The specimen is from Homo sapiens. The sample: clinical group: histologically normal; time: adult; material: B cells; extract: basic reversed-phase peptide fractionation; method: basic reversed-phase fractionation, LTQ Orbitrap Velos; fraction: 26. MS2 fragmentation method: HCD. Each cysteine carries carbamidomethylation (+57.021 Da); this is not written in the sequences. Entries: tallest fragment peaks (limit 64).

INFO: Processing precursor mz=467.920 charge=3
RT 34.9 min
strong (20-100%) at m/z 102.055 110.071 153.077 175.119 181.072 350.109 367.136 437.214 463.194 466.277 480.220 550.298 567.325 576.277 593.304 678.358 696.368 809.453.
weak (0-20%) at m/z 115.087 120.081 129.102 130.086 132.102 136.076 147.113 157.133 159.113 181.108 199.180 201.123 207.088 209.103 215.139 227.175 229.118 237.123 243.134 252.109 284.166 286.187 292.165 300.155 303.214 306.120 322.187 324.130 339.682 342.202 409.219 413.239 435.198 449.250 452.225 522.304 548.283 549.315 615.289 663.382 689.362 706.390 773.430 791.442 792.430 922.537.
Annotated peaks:
* 175.12 = y1 +R
* 303.21 = y2 +K
* 466.28 = y3 +Y
* 567.33 = y4 +T
* 284.17 = y4 2+
* 696.37 = y5 +E
* 809.45 = y6 +L
* 922.54 = y7 +L
* 181.07 = b1 +[+43.0058]-H
* 252.11 = b2 +A
* 367.14 = b3 +D
* 480.22 = b4 +I
* 593.30 = b5 +L
* 706.39 = b6 +L
* 286.19 = y2-NH3
* 449.25 = y3-NH3
* 549.32 = y4-H2O
* 550.30 = y4-NH3
* 678.36 = y5-H2O
* 339.68 = y5-H2O 2+
* 791.44 = y6-H2O
* 792.43 = y6-NH3
* 153.08 = a1
* 452.23 = a4
* 199.18 = int IL-CO
* 201.12 = int DI-CO
* 215.14 = int LE-CO
* 227.18 = int IL
* 229.12 = int DI
* 243.13 = int LE
* 292.17 = int YK
* 300.16 = int ADI
* 342.20 = int DIL
* 413.24 = int ADIL
* 102.06 = E immonium
* 110.07 = H immonium
* 136.08 = Y immonium
Candidates, best first:
1. [+43.0058]-HADILLETYKR [99%]
Chemical formula: C62H100N18O19; Calculated monoisotopic mass: 1400.7412 Da; Matched intensity: 74%; Bond coverage: 10 of 10; Protein match: Receptor-type tyrosine-protein phosphatase C (PTPRC, P08575); Taxon: Homo sapiens; Observed mass: 1400.738 Da; Residues the ladder does not order: none